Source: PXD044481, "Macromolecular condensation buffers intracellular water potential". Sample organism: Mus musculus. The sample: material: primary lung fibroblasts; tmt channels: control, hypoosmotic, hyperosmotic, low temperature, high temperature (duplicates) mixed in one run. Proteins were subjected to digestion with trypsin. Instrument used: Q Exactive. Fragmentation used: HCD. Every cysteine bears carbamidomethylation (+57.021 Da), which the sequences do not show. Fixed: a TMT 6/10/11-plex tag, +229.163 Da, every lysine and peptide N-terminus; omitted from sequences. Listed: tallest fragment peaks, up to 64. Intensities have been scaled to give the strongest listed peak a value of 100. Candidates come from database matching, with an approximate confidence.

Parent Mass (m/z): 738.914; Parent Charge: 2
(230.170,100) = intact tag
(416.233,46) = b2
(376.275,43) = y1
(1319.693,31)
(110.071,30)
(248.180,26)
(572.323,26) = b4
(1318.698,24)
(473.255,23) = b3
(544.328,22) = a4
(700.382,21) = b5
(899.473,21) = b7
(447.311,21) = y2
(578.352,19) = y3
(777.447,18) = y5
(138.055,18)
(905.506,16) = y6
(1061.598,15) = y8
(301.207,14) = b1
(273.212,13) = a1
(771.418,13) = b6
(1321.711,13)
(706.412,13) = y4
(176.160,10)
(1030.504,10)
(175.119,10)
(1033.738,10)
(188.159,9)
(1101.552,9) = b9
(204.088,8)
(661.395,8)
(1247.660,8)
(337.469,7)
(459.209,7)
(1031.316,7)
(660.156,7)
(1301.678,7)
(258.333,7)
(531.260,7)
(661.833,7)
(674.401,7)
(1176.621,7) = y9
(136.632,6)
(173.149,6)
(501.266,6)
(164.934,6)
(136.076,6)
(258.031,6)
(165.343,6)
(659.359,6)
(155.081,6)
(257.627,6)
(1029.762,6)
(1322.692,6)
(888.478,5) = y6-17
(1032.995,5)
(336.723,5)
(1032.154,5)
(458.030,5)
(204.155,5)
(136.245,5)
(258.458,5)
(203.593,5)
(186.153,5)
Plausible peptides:
- AN[Deamidated]GVQAQMAK | 99%
Modified residues: deamidation on N2
Calculated monoisotopic mass: 1475.8172 Da
Explained intensity: 54%
Measured neutral mass: 1475.813 Da